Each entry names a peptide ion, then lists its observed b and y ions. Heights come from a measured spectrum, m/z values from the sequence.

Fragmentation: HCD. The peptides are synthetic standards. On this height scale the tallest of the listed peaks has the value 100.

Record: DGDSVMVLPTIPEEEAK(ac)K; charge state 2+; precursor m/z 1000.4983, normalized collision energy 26
147.113:1 y1
288.083:1 b3
375.115:2 b4
474.183:5 b5
592.314:1 y10^2+
605.224:10 b6
646.341:1 y5
704.292:16 b7
817.376:11 b8
872.436:25 y7
985.520:2 y8
1086.568:3 y9
1183.620:100 y10
1296.705:34 y11
1395.773:11 y12
1526.813:8 y13

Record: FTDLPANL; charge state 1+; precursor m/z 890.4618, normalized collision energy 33
246.145:32 y2
249.123:8 b2
317.182:9 y3
364.150:58 b3
414.235:100 y4
477.234:7 b4
527.319:6 y5
574.287:3 b5
645.324:3 b6
759.367:2 b7

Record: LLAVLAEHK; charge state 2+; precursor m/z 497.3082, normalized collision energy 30
147.113:2 y1
227.175:41 b2
284.172:9 y2
298.213:22 b3
299.171:2 y5^2+
348.706:3 y6^2+
384.224:20 y7^2+
397.281:7 b4
413.214:4 y3
440.766:17 y8^2+
484.251:14 y4
510.365:1 b5
597.336:34 y5
696.404:25 y6
767.441:100 y7
880.525:10 y8

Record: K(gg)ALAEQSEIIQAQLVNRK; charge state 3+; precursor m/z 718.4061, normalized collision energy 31
147.113:6 y1
303.214:3 y2
314.182:31 b2
414.756:6 y7^2+
417.257:17 y3
427.266:37 b3
478.785:12 y8^2+
486.243:14 b8^2+
498.303:17 b4
516.325:27 y4
535.327:17 y9^2+
542.785:9 b9^2+
599.327:4 b10^2+
627.346:11 b5
629.409:31 y5
656.391:5 y11^2+
698.875:6 b12^2+
699.907:16 y12^2+
755.405:22 b6
757.468:44 y6
763.936:20 y13^2+
819.446:7 b14^2+
828.505:90 y7
842.437:9 b7
863.976:73 y15^2+
920.518:99 y16^2+
956.037:37 y17^2+
956.564:100 y8
971.479:43 b8
1069.648:42 y9
1084.563:32 b9
1182.732:12 y10
1197.647:12 b10
1398.806:5 y12

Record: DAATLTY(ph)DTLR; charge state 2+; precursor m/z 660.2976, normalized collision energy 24
175.119:5 y1
187.071:27 b2
258.108:29 b3
288.203:2 y2
359.156:30 b4
389.251:4 y3
424.681:3 y6^2+
472.240:8 b5
481.223:16 y7^2+
504.278:6 y4
531.747:21 y8^2+
567.266:15 y9^2+
573.288:4 b6
747.307:30 y5
848.355:100 y6
961.439:62 y7
1062.487:40 y8
1133.524:6 y9

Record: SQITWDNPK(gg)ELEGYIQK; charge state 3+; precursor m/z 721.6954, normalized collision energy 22
147.113:4 y1
216.098:72 b2
275.171:2 y2
329.182:19 b3
388.255:3 y3
430.230:10 b4
551.319:2 y4
592.788:2 b9^2+
608.340:10 y5
616.309:3 b5
657.310:3 b10^2+
659.854:23 y10^2+
737.383:8 y6
774.389:18 y12^2+
778.373:2 b12^2+
845.379:3 b7
850.467:10 y7
867.428:37 y13^2+
917.952:97 y14^2+
974.494:100 y15^2+
979.509:12 y8
1318.700:5 y10

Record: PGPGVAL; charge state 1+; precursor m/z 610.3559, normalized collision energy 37
132.102:4 y1
155.081:27 b2
203.139:4 y2
252.134:4 b3
302.207:3 y3
309.156:59 b4
359.229:2 y4
408.224:100 b5
456.282:79 y5
479.261:52 b6
513.303:20 y6

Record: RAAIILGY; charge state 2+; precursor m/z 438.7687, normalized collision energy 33
182.081:75 y1
239.103:54 y2
299.183:3 b3
352.187:3 y3
412.267:36 b4
525.351:100 b5
638.435:49 b6
695.456:40 b7

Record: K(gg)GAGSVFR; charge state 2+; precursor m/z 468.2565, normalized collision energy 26
175.119:12 y1
300.167:13 b2
322.187:11 y2
347.188:1 y7^2+
371.204:29 b3
421.256:8 y3
428.225:4 b4
508.288:14 y4
515.257:3 b5
565.309:61 y5
614.326:7 b6
636.346:74 y6
693.368:100 y7
761.394:6 b7

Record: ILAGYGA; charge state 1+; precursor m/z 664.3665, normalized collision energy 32
147.076:19 y2
227.175:100 b2
298.213:22 b3
310.140:54 y3
355.234:29 b4
367.161:20 y4
438.198:30 y5
518.297:8 b5
551.282:9 y6
575.319:2 b6

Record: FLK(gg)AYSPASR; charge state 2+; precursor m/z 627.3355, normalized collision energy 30
175.119:4 y1
261.160:7 b2
262.151:1 y2
430.241:20 y4
497.259:46 y8^2+
503.298:34 b3
517.273:30 y5
553.801:12 y9^2+
574.335:7 b4
680.336:56 y6
737.398:3 b5
751.373:100 y7
824.430:3 b6
993.511:42 y8
1106.595:2 y9

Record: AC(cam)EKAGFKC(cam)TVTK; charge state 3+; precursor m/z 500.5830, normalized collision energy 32
147.113:38 y1
232.075:42 b2
248.160:47 y2
304.657:8 y5^2+
347.229:8 y3
361.118:8 b3
368.705:6 y6^2+
442.239:6 y7^2+
446.721:2 b8^2+
448.277:15 y4
470.750:7 y8^2+
506.268:23 y9^2+
526.736:6 b9^2+
560.250:8 b5
570.316:38 y10^2+
577.260:11 b10^2+
608.307:61 y5
617.271:9 b6
634.837:100 y11^2+
677.318:3 b12^2+
714.852:81 y12^2+
736.402:18 y6
764.340:15 b7
883.471:4 y7
892.435:7 b8
940.492:18 y8
1011.529:22 y9
1139.624:2 y10

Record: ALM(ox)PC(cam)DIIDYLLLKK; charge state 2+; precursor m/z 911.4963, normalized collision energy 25
147.113:3 y1
185.128:16 b2
275.208:9 y2
332.164:38 b3
388.292:6 y3
501.376:6 y4
589.247:2 b5
614.460:4 y5
697.392:3 y11^2+
704.274:4 b6
745.918:60 y12^2+
777.523:14 y6
817.358:4 b7
819.436:59 y13^2+
875.978:2 y14^2+
892.550:9 y7
1005.634:10 y8
1045.469:5 b9
1118.718:7 y9
1208.533:2 b10
1233.745:5 y10
1321.617:2 b11
1393.776:3 y11
1434.701:2 b12
1490.829:100 y12
1547.785:2 b13